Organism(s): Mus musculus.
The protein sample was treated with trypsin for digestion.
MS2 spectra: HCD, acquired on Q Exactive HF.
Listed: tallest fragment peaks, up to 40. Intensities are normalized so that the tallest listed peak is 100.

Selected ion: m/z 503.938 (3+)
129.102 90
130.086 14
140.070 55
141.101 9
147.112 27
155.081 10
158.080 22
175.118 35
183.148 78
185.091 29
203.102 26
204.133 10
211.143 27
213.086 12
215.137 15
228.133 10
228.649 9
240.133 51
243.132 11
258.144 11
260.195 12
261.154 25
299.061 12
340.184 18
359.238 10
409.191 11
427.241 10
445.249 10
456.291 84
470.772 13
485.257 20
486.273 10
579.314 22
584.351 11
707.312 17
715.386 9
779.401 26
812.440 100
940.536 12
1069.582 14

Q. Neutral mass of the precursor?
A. From (m/z − 1.00728) × 3 we get 1508.792 Da.

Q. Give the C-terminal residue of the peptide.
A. R, arginine.

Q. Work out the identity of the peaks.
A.
ion	m/z
y1	175.118
y3	359.238
y4	456.291
y4 2+	228.649
y5	584.351
y6	715.386
y7	812.440
y8	940.536
y8 2+	470.772
y9	1069.582
y11 3+	427.241
b2-H2O	213.086
a2	203.102
int(PIE)	340.184

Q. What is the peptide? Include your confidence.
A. ETPIEKPMQPLAR, almost certain, 99%